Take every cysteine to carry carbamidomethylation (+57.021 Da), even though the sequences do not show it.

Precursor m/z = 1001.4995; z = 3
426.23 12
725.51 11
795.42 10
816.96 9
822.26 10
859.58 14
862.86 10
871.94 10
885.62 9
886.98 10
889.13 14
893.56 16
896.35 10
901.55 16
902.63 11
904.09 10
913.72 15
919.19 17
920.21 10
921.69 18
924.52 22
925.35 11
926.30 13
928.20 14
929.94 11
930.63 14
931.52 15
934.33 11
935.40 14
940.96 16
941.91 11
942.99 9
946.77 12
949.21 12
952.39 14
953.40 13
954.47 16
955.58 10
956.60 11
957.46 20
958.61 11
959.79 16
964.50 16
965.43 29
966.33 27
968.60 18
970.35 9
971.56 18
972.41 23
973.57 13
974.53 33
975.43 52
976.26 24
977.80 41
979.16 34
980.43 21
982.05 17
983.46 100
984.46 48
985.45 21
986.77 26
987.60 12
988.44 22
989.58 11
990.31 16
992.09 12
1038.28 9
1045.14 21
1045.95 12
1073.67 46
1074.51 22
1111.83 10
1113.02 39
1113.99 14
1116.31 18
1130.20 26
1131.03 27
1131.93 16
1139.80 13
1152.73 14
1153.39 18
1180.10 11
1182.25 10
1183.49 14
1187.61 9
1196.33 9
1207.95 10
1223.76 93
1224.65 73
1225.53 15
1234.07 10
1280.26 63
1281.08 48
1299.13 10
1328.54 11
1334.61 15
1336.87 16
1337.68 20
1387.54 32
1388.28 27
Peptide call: TQTIIWNGPMGVFEFDKFAMGTEAIAK (prob. 90%)
Mods: none | Formula: C138H208N32O39S2 | Precursor error: +1.6 ppm | Explained intensity: 19% | Bonds covered: 6 of 26 | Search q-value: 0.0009 | Neutral mass: 3001.477 Da | Order not shown by the fragments: T1-Q2, T3-I4, W6-N7, P9-K17, F18-K27
Assigned peaks: b17^2 (983.46), y22^2 (1223.76), y23^2 (1280.26), y20^2 (1073.67), y25^2 (1387.54), y19^2 (1045.14), y24^2 or b24^2 (1336.87), b4-18 (426.23)

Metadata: Protease: trypsin. Fragmentation mode: CID. The fragment scans are low resolution (about ±0.5 m/z).